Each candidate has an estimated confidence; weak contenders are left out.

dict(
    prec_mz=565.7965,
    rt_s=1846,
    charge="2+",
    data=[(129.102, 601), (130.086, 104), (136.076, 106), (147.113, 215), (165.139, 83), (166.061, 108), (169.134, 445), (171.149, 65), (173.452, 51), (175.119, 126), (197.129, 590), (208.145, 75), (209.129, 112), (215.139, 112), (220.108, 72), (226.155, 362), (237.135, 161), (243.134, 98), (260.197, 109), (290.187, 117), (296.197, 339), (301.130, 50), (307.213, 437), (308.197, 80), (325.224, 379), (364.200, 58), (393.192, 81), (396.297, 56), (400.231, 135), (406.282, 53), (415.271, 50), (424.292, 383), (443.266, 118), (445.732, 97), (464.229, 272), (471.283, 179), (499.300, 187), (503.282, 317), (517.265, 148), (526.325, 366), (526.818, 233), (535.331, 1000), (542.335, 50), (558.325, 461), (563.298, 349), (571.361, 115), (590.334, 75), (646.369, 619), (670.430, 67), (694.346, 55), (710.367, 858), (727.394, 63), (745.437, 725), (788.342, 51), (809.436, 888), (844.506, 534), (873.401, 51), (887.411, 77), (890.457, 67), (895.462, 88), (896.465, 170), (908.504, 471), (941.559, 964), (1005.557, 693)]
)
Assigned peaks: 129.102 (y1-H2O), 147.113 (y1), 471.283 (y4-NH3), 237.135 (b2), 260.197 (y2), 136.076 (Imm-Y), 130.086 (y1-NH3)
Peptide call: VHYENLDLK (90%)
Elemental formula: C51H79N13O16 | Calculated mass: 1129.5768 Da | Mass error: +1.5 ppm | Explained intensity: 9% | Protein: TonB-dependent receptor (SMUL_2852, A0AA86APL6) | Location: 473-481 | Precursor neutral mass: 1129.578 Da | Order not fixed by the main ion series: V1-H2, Y3-D7

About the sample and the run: The study covers Sulfurospirillum multivorans and Sulfurospirillum cavolei NBRC 109482. Conditions of this sample: material: cells; extract: crude extract, short SDS gel cleanup. The protein sample was treated with trypsin for digestion. Fragment spectra were generated by HCD and measured on Orbitrap Fusion.